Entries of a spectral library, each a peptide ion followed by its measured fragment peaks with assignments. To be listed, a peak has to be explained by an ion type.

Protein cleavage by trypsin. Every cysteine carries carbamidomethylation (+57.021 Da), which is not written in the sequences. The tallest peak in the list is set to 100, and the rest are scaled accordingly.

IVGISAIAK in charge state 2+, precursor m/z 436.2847
72.082/43 "immonium V"
84.082/9 "immonium K-NH3"
86.097/100 "immonium L/I"
129.103/16 "y1-H2O"
130.087/3 "y1-NH3"
143.119/4 "internal GI-CO"
147.113/7 "y1"
157.099/2 "internal VG"
171.112/2 "internal GI"
185.165/62 "a2"
201.124/9 "y2-NH3"
213.160/10 "b2"
218.150/4 "y2"
270.182/2 "b3"
329.181/5 "internal GISA"
331.233/4 "y3"
489.301/5 "y5"
659.409/7 "y7"
ID confidence: 0.99

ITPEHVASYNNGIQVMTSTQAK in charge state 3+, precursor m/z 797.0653
187.144/22 "a2"
200.139/7 "y2-H2O"
215.139/15 "b2"
218.150/6 "y2"
228.134/5 "internal QV"
242.150/4 "internal IQ"
329.182/4 "y3-NH3"
346.209/7 "y3"
364.162/9 "internal PEH"
447.256/16 "y4"
463.229/12 "internal PEHV"
488.250/13 "y9-H2O++"
534.285/34 "y5"
578.291/5 "b5"
621.300/8 "internal PEHVAS"
633.298/8 "b12-H2O++"
633.794/9 "b12-NH3++"
635.336/58 "y6"
642.304/20 "b12++"
677.360/15 "b6"
748.393/14 "b7"
766.376/100 "y7"
817.417/5 "b8-H2O"
835.429/6 "b8"
847.427/6 "y8-H2O"
865.445/75 "y8"
975.488/10 "y9-H2O"
976.480/39 "y9-NH3"
980.482/6 "b9-H2O"
993.504/98 "y9"
998.496/7 "b9"
1088.026/4 "y20++"
1106.594/7 "y10"
1112.544/10 "b10"
1226.578/6 "b11"
1266.581/8 "b12-NH3"
1283.602/35 "b12"
1396.687/16 "b13"
ID confidence: 0.99

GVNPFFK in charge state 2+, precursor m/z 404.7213
70.066/10 "immonium P"
72.082/66 "immonium V"
84.081/10 "immonium K-NH3"
87.056/8 "immonium N"
120.081/30 "immonium F"
129.103/100 "a2"
130.087/8 "y1-NH3"
147.113/8 "y1"
157.097/10 "b2"
212.103/2 "internal NP"
217.134/5 "internal PF-CO"
245.129/5 "internal PF"
269.656/2 "y4++"
271.140/1 "b3"
294.182/10 "y2"
359.171/7 "internal NPF"
441.249/2 "y3"
538.302/5 "y4"
ID confidence: 0.95

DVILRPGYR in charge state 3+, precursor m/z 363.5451
86.097/97 "immonium L/I"
88.040/6 "a1"
112.087/4 "immonium R-NH3"
136.076/5 "immonium Y"
175.119/14 "y1"
187.108/100 "a2"
199.181/11 "internal IL-CO"
215.103/8 "b2"
227.177/2 "internal IL"
270.192/1 "internal LR"
324.682/4 "y5++"
372.712/2 "y6-NH3++"
381.225/26 "y6++"
383.276/5 "internal ILR"
437.767/90 "y7++"
474.248/1 "y4-H2O"
475.232/2 "y4-NH3"
492.256/21 "y4"
631.333/4 "y5-NH3"
744.414/6 "y6-NH3"
ID confidence: 0.99

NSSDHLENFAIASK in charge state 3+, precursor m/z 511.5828
110.072/14 "immonium H"
120.081/100 "immonium F"
129.103/61 "y1-H2O"
130.086/16 "y1-NH3"
147.113/21 "y1"
157.134/8 "internal AI-CO"
174.087/12 "a2"
184.072/9 "b2-H2O"
185.056/6 "b2-NH3"
185.129/3 "internal AI"
202.083/15 "b2"
216.135/8 "y2-H2O"
234.145/25 "y2"
287.173/3 "y3-H2O"
305.182/34 "y3"
340.126/5 "internal SDH"
418.268/30 "y4"
427.157/3 "internal SSDH"
489.305/31 "y5"
565.307/3 "y10++"
636.379/5 "y6"
666.330/3 "y12++"
709.852/6 "y13++"
750.416/6 "y7"
992.544/3 "y9"
ID confidence: 0.99